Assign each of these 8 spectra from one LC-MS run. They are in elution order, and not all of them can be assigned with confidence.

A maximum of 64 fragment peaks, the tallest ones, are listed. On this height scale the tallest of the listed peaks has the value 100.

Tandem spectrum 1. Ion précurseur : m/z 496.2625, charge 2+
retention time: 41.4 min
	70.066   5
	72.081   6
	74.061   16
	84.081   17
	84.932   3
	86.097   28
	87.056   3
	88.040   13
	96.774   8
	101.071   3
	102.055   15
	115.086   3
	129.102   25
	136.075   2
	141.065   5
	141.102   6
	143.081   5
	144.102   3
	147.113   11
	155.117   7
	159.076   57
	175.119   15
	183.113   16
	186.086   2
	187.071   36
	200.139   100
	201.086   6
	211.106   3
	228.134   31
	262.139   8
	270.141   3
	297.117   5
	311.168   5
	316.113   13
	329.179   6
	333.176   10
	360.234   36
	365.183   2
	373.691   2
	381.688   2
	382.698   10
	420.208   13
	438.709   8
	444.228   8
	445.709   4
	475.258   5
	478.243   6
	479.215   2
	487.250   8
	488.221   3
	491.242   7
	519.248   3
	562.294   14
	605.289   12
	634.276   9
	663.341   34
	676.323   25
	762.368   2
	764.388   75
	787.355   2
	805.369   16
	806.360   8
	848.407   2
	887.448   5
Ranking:
1. NLTTSDK(+57.02)R (more likely than not, 75%)
2. none of these (less likely, 25%)
What each peak is:
	70.066   5 ?
	72.081   6 ?
	74.061   16 immonium T
	84.081   17 ?
	84.932   3 ?
	86.097   28 immonium L/I
	87.056   3 a1
	88.040   13 immonium D
	96.774   8 ?
	101.071   3 ?
	102.055   15 ?
	115.086   3 ?
	129.102   25 ?
	136.075   2 ?
	141.065   5 ?
	141.102   6 ?
	143.081   5 ?
	144.102   3 ?
	147.113   11 ?
	155.117   7 ?
	159.076   57 ?
	175.119   15 y1
	183.113   16 ?
	186.086   2 ?
	187.071   36 ?
	200.139   100 a2
	201.086   6 ?
	211.106   3 b2-NH3
	228.134   31 b2
	262.139   8 ?
	270.141   3 ?
	297.117   5 ?
	311.168   5 b3-H2O
	316.113   13 ?
	329.179   6 b3
	333.176   10 ?
	360.234   36 y2
	365.183   2 ?
	373.691   2 y6-H2O++
	381.688   2 ?
	382.698   10 y6++
	420.208   13 ?
	438.709   8 ?
	444.228   8 ?
	445.709   4 ?
	475.258   5 y3
	478.243   6 ?
	479.215   2 ?
	487.250   8 prec-H2O++
	488.221   3 ?
	491.242   7 ?
	519.248   3 ?
	562.294   14 y4
	605.289   12 ?
	634.276   9 ?
	663.341   34 y5
	676.323   25 ?
	762.368   2 ?
	764.388   75 y6
	787.355   2 ?
	805.369   16 ?
	806.360   8 ?
	848.407   2 ?
	887.448   5 ?

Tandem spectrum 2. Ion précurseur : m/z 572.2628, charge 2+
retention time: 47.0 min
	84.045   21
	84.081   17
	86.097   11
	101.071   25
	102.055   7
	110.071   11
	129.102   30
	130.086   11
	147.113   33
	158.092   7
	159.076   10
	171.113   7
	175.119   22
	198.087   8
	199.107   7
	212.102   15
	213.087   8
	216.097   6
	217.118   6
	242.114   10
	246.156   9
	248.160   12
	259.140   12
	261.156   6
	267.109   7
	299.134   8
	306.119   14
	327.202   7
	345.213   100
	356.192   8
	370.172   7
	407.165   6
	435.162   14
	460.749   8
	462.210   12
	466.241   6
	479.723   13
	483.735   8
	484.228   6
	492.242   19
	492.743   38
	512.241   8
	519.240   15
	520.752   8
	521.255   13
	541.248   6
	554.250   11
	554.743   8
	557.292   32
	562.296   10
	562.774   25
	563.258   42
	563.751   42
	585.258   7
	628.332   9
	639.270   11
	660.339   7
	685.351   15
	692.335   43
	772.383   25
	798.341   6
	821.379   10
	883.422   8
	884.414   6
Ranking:
1. QGHEPEYGAR (almost certain, 99%)
What each peak is:
	84.045   21 immonium E-H2O
	84.081   17 ?
	86.097   11 ?
	101.071   25 a1
	102.055   7 immonium E
	110.071   11 immonium H
	129.102   30 ?
	130.086   11 ?
	147.113   33 ?
	158.092   7 a2
	159.076   10 ?
	171.113   7 ?
	175.119   22 y1
	198.087   8 ?
	199.107   7 ?
	212.102   15 ?
	213.087   8 ?
	216.097   6 ?
	217.118   6 ?
	242.114   10 ?
	246.156   9 y2
	248.160   12 ?
	259.140   12 ?
	261.156   6 ?
	267.109   7 ?
	299.134   8 ?
	306.119   14 b3-NH3
	327.202   7 ?
	345.213   100 ?
	356.192   8 ?
	370.172   7 ?
	407.165   6 ?
	435.162   14 b4-NH3
	460.749   8 ?
	462.210   12 ?
	466.241   6 y4
	479.723   13 y8++
	483.735   8 ?
	484.228   6 ?
	492.242   19 ?
	492.743   38 ?
	512.241   8 ?
	519.240   15 ?
	520.752   8 ?
	521.255   13 ?
	541.248   6 ?
	554.250   11 ?
	554.743   8 ?
	557.292   32 ?
	562.296   10 ?
	562.774   25 ?
	563.258   42 prec-H2O++
	563.751   42 prec-NH3++
	585.258   7 ?
	628.332   9 ?
	639.270   11 ?
	660.339   7 ?
	685.351   15 ?
	692.335   43 y6
	772.383   25 ?
	798.341   6 ?
	821.379   10 y7
	883.422   8 ?
	884.414   6 ?

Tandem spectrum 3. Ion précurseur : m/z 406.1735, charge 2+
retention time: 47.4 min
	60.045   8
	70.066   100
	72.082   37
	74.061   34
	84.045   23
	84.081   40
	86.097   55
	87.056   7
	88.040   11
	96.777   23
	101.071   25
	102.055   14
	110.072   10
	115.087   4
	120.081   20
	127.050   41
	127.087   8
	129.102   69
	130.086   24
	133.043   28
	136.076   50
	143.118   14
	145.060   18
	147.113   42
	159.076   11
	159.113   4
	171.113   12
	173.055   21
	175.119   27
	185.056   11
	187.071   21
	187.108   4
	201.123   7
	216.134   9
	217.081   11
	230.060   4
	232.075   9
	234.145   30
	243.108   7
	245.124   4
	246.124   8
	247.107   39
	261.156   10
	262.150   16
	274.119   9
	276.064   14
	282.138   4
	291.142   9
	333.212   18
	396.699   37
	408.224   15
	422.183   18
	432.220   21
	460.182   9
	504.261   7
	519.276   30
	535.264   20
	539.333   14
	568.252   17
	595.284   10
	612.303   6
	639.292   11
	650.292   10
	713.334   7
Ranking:
1. GDAC(+57.02)FNK (highly likely, 85%)
2. none of these (less likely, 15%)
What each peak is:
	60.045   8 ?
	70.066   100 ?
	72.082   37 ?
	74.061   34 ?
	84.045   23 ?
	84.081   40 immonium K-NH3
	86.097   55 ?
	87.056   7 immonium N
	88.040   11 immonium D
	96.777   23 ?
	101.071   25 ?
	102.055   14 ?
	110.072   10 ?
	115.087   4 ?
	120.081   20 immonium F
	127.050   41 ?
	127.087   8 ?
	129.102   69 y1-H2O
	130.086   24 y1-NH3
	133.043   28 immonium C(cam)
	136.076   50 ?
	143.118   14 ?
	145.060   18 a2
	147.113   42 y1
	159.076   11 ?
	159.113   4 ?
	171.113   12 ?
	173.055   21 b2
	175.119   27 ?
	185.056   11 ?
	187.071   21 ?
	187.108   4 ?
	201.123   7 ?
	216.134   9 ?
	217.081   11 ?
	230.060   4 ?
	232.075   9 ?
	234.145   30 ?
	243.108   7 ?
	245.124   4 ?
	246.124   8 ?
	247.107   39 ?
	261.156   10 y2
	262.150   16 ?
	274.119   9 ?
	276.064   14 ?
	282.138   4 ?
	291.142   9 ?
	333.212   18 ?
	396.699   37 ?
	408.224   15 y3
	422.183   18 ?
	432.220   21 ?
	460.182   9 ?
	504.261   7 ?
	519.276   30 ?
	535.264   20 ?
	539.333   14 ?
	568.252   17 y4
	595.284   10 ?
	612.303   6 ?
	639.292   11 y5
	650.292   10 ?
	713.334   7 ?

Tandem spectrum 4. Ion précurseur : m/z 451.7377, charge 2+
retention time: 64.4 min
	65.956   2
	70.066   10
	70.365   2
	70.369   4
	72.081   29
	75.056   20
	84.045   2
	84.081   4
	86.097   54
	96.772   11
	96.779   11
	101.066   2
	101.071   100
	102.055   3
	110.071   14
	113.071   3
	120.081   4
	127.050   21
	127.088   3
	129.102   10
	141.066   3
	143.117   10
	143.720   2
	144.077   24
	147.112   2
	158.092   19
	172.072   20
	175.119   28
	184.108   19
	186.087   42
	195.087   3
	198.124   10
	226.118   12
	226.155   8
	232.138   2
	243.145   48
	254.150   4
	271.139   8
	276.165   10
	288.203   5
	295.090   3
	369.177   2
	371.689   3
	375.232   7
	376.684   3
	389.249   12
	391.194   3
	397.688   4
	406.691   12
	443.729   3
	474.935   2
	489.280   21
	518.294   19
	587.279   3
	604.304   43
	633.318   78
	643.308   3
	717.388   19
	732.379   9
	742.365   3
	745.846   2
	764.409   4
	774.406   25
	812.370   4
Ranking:
1. QGQAQ(+0.98)TLR (almost certain, 98%)
What each peak is:
	65.956   2 ?
	70.066   10 ?
	70.365   2 ?
	70.369   4 ?
	72.081   29 ?
	75.056   20 ?
	84.045   2 immonium Q-NH3
	84.081   4 ?
	86.097   54 immonium L/I
	96.772   11 ?
	96.779   11 ?
	101.066   2 ?
	101.071   100 a1
	102.055   3 ?
	110.071   14 ?
	113.071   3 ?
	120.081   4 ?
	127.050   21 ?
	127.088   3 ?
	129.102   10 ?
	141.066   3 ?
	143.117   10 ?
	143.720   2 ?
	144.077   24 ?
	147.112   2 ?
	158.092   19 a2
	172.072   20 ?
	175.119   28 y1
	184.108   19 ?
	186.087   42 b2
	195.087   3 ?
	198.124   10 ?
	226.118   12 ?
	226.155   8 ?
	232.138   2 ?
	243.145   48 ?
	254.150   4 ?
	271.139   8 ?
	276.165   10 ?
	288.203   5 y2
	295.090   3 ?
	369.177   2 ?
	371.689   3 ?
	375.232   7 ?
	376.684   3 ?
	389.249   12 y3
	391.194   3 ?
	397.688   4 ?
	406.691   12 ?
	443.729   3 ?
	474.935   2 ?
	489.280   21 ?
	518.294   19 y4
	587.279   3 ?
	604.304   43 ?
	633.318   78 ?
	643.308   3 ?
	717.388   19 y6
	732.379   9 ?
	742.365   3 ?
	745.846   2 ?
	764.409   4 ?
	774.406   25 y7
	812.370   4 ?

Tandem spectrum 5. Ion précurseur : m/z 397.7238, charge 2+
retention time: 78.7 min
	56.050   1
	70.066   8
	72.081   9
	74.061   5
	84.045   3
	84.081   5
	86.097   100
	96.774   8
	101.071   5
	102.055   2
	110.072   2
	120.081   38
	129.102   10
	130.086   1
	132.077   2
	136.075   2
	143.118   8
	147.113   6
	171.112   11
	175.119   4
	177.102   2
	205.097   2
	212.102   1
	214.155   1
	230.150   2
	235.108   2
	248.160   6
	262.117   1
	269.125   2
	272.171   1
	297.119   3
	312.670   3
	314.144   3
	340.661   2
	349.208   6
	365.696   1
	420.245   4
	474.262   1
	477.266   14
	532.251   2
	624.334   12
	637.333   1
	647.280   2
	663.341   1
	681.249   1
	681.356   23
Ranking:
1. LGFGATTK (almost certain, 99%)
What each peak is:
	56.050   1 ?
	70.066   8 ?
	72.081   9 ?
	74.061   5 immonium T
	84.045   3 ?
	84.081   5 immonium K-NH3
	86.097   100 immonium L/I
	96.774   8 ?
	101.071   5 ?
	102.055   2 ?
	110.072   2 ?
	120.081   38 immonium F
	129.102   10 y1-H2O
	130.086   1 y1-NH3
	132.077   2 ?
	136.075   2 ?
	143.118   8 a2
	147.113   6 y1
	171.112   11 b2
	175.119   4 ?
	177.102   2 internal GF-CO
	205.097   2 internal GF
	212.102   1 ?
	214.155   1 ?
	230.150   2 y2-H2O
	235.108   2 ?
	248.160   6 y2
	262.117   1 internal GFG
	269.125   2 ?
	272.171   1 ?
	297.119   3 ?
	312.670   3 y6++
	314.144   3 ?
	340.661   2 ?
	349.208   6 y3
	365.696   1 ?
	420.245   4 y4
	474.262   1 ?
	477.266   14 y5
	532.251   2 ?
	624.334   12 y6
	637.333   1 ?
	647.280   2 ?
	663.341   1 y7-H2O
	681.249   1 ?
	681.356   23 y7

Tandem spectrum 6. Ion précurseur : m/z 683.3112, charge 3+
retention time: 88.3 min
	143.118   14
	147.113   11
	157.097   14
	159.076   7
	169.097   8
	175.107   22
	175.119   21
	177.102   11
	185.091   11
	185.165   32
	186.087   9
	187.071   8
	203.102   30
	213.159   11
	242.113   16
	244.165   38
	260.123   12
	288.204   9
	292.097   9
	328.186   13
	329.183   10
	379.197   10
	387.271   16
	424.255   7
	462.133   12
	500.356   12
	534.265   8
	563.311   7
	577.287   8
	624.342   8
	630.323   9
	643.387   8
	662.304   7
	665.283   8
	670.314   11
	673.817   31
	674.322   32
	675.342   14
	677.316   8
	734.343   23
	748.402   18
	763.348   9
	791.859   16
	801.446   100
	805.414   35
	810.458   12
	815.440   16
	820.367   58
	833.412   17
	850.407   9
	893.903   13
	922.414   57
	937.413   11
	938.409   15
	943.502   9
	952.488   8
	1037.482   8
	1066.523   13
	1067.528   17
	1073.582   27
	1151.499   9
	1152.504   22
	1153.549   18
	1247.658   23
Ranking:
1. TTGFGGGEADSGGFGGGAGSSGKK as its M+2 isotope (almost certain, 99%)
What each peak is:
	143.118   14 ?
	147.113   11 y1
	157.097   14 ?
	159.076   7 ?
	169.097   8 ?
	175.107   22 a2
	175.119   21 ?
	177.102   11 ?
	185.091   11 b2-H2O
	185.165   32 ?
	186.087   9 internal GGA
	187.071   8 ?
	203.102   30 b2
	213.159   11 ?
	242.113   16 b3-H2O
	244.165   38 ?
	260.123   12 b3
	288.204   9 ?
	292.097   9 ?
	328.186   13 ?
	329.183   10 ?
	379.197   10 ?
	387.271   16 ?
	424.255   7 ?
	462.133   12 ?
	500.356   12 ?
	534.265   8 ?
	563.311   7 y6
	577.287   8 y14++
	624.342   8 ?
	630.323   9 ?
	643.387   8 ?
	662.304   7 ?
	665.283   8 ?
	670.314   11 y16++
	673.817   31 ?
	674.322   32 ?
	675.342   14 ?
	677.316   8 ?
	734.343   23 ?
	748.402   18 y9
	763.348   9 y18++
	791.859   16 y19++
	801.446   100 ?
	805.414   35 y10
	810.458   12 ?
	815.440   16 ?
	820.367   58 y20++
	833.412   17 ?
	850.407   9 ?
	893.903   13 y21++
	922.414   57 y22++
	937.413   11 ?
	938.409   15 ?
	943.502   9 ?
	952.488   8 y11
	1037.482   8 ?
	1066.523   13 y13
	1067.528   17 y13 isotope
	1073.582   27 ?
	1151.499   9 ?
	1152.504   22 ?
	1153.549   18 y14
	1247.658   23 ?

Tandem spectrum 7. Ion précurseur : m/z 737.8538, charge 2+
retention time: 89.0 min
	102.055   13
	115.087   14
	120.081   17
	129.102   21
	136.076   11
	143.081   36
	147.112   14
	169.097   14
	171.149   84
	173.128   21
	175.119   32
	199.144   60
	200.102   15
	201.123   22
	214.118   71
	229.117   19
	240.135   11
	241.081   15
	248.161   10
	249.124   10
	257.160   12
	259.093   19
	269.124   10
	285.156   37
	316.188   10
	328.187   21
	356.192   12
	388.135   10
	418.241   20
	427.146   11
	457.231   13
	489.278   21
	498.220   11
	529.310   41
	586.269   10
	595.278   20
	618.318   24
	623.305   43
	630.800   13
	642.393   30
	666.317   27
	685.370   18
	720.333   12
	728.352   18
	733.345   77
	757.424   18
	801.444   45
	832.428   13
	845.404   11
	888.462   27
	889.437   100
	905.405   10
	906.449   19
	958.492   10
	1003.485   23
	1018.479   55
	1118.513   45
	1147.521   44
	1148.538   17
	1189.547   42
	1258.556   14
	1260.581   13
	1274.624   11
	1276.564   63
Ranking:
1. AAAAADDMDLPKER as its M+1 isotope (almost certain, 99%)
What each peak is:
	102.055   13 immonium E
	115.087   14 a2
	120.081   17 ?
	129.102   21 ?
	136.076   11 ?
	143.081   36 b2
	147.112   14 ?
	169.097   14 ?
	171.149   84 ?
	173.128   21 ?
	175.119   32 y1
	199.144   60 ?
	200.102   15 ?
	201.123   22 ?
	214.118   71 b3
	229.117   19 ?
	240.135   11 ?
	241.081   15 ?
	248.161   10 ?
	249.124   10 ?
	257.160   12 a4
	259.093   19 ?
	269.124   10 ?
	285.156   37 b4
	316.188   10 ?
	328.187   21 ?
	356.192   12 b5
	388.135   10 ?
	418.241   20 ?
	427.146   11 ?
	457.231   13 ?
	489.278   21 ?
	498.220   11 ?
	529.310   41 y4
	586.269   10 y10-H2O++
	595.278   20 y10++
	618.318   24 ?
	623.305   43 ?
	630.800   13 y11++
	642.393   30 y5
	666.317   27 y12++
	685.370   18 ?
	720.333   12 ?
	728.352   18 prec-H2O++
	733.345   77 ?
	757.424   18 y6
	801.444   45 ?
	832.428   13 ?
	845.404   11 ?
	888.462   27 y7
	889.437   100 ?
	905.405   10 ?
	906.449   19 ?
	958.492   10 ?
	1003.485   23 y8
	1018.479   55 ?
	1118.513   45 y9
	1147.521   44 ?
	1148.538   17 ?
	1189.547   42 y10
	1258.556   14 ?
	1260.581   13 y11
	1274.624   11 ?
	1276.564   63 ?

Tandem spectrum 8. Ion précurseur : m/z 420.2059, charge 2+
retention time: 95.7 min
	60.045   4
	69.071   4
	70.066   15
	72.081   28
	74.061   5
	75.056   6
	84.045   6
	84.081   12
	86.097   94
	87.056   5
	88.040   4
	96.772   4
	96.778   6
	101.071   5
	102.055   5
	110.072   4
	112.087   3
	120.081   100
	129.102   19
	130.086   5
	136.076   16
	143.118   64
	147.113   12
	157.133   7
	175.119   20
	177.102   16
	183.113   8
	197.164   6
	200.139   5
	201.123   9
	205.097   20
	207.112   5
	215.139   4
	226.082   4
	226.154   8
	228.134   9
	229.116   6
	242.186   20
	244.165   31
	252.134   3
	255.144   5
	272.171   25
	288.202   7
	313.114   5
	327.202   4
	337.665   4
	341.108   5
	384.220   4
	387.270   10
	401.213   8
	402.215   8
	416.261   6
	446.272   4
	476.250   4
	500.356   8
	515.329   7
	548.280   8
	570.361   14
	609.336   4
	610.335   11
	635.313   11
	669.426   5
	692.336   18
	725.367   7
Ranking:
1. FGSFEPR (almost certain, 99%)
What each peak is:
	60.045   4 immonium S
	69.071   4 ?
	70.066   15 immonium P
	72.081   28 ?
	74.061   5 ?
	75.056   6 ?
	84.045   6 immonium E-H2O
	84.081   12 ?
	86.097   94 ?
	87.056   5 ?
	88.040   4 ?
	96.772   4 ?
	96.778   6 ?
	101.071   5 ?
	102.055   5 immonium E
	110.072   4 ?
	112.087   3 immonium R-NH3
	120.081   100 immonium F
	129.102   19 ?
	130.086   5 ?
	136.076   16 ?
	143.118   64 ?
	147.113   12 ?
	157.133   7 ?
	175.119   20 y1
	177.102   16 a2
	183.113   8 ?
	197.164   6 ?
	200.139   5 ?
	201.123   9 ?
	205.097   20 b2
	207.112   5 ?
	215.139   4 ?
	226.082   4 ?
	226.154   8 ?
	228.134   9 ?
	229.116   6 ?
	242.186   20 ?
	244.165   31 ?
	252.134   3 ?
	255.144   5 y2-NH3
	272.171   25 y2
	288.202   7 ?
	313.114   5 ?
	327.202   4 ?
	337.665   4 y6-H2O++
	341.108   5 ?
	384.220   4 ?
	387.270   10 ?
	401.213   8 y3
	402.215   8 ?
	416.261   6 ?
	446.272   4 ?
	476.250   4 ?
	500.356   8 ?
	515.329   7 ?
	548.280   8 y4
	570.361   14 ?
	609.336   4 ?
	610.335   11 ?
	635.313   11 y5
	669.426   5 ?
	692.336   18 y6
	725.367   7 ?

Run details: Recorded for this sample: organism: Synechococcus; treatment: cyanophage infection. Proteolysis was carried out with trypsin. Fragmentation by HCD; spectra measured on Q Exactive.